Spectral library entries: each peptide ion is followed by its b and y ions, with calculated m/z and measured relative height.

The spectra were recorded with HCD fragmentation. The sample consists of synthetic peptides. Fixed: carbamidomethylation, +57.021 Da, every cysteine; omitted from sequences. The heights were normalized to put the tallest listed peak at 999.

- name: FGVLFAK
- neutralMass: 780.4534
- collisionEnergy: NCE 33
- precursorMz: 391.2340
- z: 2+
m/z (Th)	rel_int	ion
147.113	410	y1
205.097	290	b2
218.150	430	y2
304.166	60	b3
365.218	500	y3
417.250	80	b4
478.302	340	y4
564.318	110	b5
577.371	190	y5
634.392	999	y6

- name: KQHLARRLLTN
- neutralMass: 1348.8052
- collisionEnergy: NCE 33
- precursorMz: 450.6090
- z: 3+
m/z (Th)	rel_int	ion
133.061	170	y1
234.108	50	y2
257.161	30	b2
394.220	10	b3
422.262	30	y7++
478.804	90	y8++
547.333	779	y9++
558.859	20	b9++
609.383	20	b10++
611.362	999	y10++

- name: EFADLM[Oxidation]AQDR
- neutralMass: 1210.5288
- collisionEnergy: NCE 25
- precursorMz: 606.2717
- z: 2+
m/z (Th)	rel_int	ion
175.119	120	y1
277.118	380	b2
290.146	280	y2
318.642	30	y5++
348.155	90	b3
375.184	210	y6++
418.204	280	y3
432.698	160	y7++
463.182	80	b4
468.216	290	y8++
489.242	989	y4
541.750	80	y9++
576.266	100	b5
636.277	999	y5
723.302	30	b6
749.361	470	y6
864.388	709	y7
935.425	839	y8

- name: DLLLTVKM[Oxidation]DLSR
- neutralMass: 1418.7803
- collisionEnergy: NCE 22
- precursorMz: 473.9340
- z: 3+
m/z (Th)	rel_int	ion
229.118	250	b2
342.202	110	b3
375.235	20	y3
383.200	30	y6++
432.734	50	y7++
455.286	20	b4
483.258	300	y8++
539.800	619	y9++
596.342	999	y10++
637.297	20	y5
765.392	10	y6

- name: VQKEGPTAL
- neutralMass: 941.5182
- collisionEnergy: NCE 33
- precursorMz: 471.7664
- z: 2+
m/z (Th)	rel_int	ion
132.102	549	y1
203.139	310	y2
228.134	330	b2
304.187	30	y3
356.229	30	b3
370.701	30	b7++
401.239	110	y4
458.261	130	y5
485.272	100	b4
542.293	50	b5
587.304	90	y6
639.346	20	b6
715.398	999	y7
740.394	80	b7
811.431	80	b8
843.457	330	y8

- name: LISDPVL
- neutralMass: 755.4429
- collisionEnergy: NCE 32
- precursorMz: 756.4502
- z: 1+
m/z (Th)	rel_int	ion
227.175	290	b2
231.170	90	y2
314.207	30	b3
328.223	999	y3
429.234	170	b4
443.250	90	y4
526.287	100	b5
530.282	20	y5
625.356	110	b6
643.366	20	y6

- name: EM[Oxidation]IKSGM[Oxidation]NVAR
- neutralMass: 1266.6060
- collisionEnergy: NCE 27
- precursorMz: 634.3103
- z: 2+
m/z (Th)	rel_int	ion
175.119	187	y1
246.156	62	y2
277.085	500	b2
390.169	250	b3
439.729	187	y8++
496.271	437	y9++
569.789	312	y10++
663.324	375	y6
750.356	999	y7
878.451	624	y8
991.535	312	y9

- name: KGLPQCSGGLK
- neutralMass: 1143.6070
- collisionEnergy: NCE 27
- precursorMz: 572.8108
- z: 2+
m/z (Th)	rel_int	ion
147.113	330	y1
186.124	110	b2
260.197	60	y2
299.208	809	b3
317.218	30	y3
374.240	50	y4
396.261	30	b4
423.711	320	y8++
443.216	30	b9++
461.272	60	y5
480.253	200	y9++
499.758	20	b10++
508.763	10	y10++
524.319	30	b5
621.302	90	y6
684.350	20	b6
749.361	40	y7
771.382	10	b7
828.403	30	b8
846.414	999	y8
885.425	100	b9
959.498	70	y9
998.509	220	b10
1016.519	420	y10

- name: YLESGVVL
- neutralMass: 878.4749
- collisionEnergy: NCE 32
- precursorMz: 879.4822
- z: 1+
m/z (Th)	rel_int	ion
231.170	340	y2
277.155	999	b2
406.197	599	b3
474.292	40	y5
493.229	180	b4
550.251	529	b5
649.319	659	b6
748.388	100	b7

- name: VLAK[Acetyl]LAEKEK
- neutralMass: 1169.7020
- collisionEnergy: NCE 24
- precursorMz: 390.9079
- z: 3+
m/z (Th)	rel_int	ion
147.113	40	y1
213.160	100	b2
276.155	20	y2
404.250	50	y3
444.263	190	y7++
479.782	999	y8++
533.293	50	y4
536.324	629	y9++
604.330	170	y5
717.414	330	y6
887.520	50	y7
958.557	20	y8